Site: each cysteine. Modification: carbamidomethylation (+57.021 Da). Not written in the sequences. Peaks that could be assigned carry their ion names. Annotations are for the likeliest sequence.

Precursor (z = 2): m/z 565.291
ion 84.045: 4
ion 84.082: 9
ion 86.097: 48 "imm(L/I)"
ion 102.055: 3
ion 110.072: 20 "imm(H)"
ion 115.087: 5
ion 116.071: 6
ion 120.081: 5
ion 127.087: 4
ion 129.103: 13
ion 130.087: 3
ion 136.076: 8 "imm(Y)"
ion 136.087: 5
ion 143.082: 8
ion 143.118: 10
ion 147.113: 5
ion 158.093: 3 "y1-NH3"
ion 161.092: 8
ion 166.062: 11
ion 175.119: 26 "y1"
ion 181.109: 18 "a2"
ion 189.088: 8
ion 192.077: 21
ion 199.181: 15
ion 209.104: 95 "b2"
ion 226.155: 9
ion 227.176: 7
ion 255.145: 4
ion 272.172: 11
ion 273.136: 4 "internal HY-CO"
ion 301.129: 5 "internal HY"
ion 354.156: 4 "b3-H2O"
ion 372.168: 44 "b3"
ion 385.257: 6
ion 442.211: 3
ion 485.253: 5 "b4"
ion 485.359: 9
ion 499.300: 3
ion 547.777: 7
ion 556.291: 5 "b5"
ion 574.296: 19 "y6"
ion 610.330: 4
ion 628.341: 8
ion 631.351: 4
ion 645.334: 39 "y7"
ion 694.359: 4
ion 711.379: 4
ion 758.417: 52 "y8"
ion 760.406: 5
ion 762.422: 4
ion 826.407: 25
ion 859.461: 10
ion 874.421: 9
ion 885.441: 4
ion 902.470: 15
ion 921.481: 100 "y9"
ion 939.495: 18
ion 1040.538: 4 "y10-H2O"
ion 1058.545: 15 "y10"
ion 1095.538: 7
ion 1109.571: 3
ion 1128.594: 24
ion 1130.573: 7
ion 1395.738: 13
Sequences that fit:
#1 AHYLAGGLGDR (near certain, 99%)
Calculated mass: 1128.5676 Da
Share of listed intensity explained: 58%
Cleavages seen: 6 of 10
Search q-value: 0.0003
Protein match: Tryptophan--tRNA ligase (trpS, A0A7H8U9I1)
Residues: 261-271
Stretches of unproven order: G6-D10

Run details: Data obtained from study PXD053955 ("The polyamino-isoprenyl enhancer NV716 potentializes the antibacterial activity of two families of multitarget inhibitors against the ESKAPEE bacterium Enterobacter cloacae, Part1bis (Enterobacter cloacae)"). The sample comes from Enterobacter cloacae. The digest was prepared with trypsin. Instrument used: Q Exactive Plus. Processing: isotope clusters collapsed and converted to charge 1; other peaks left as measured.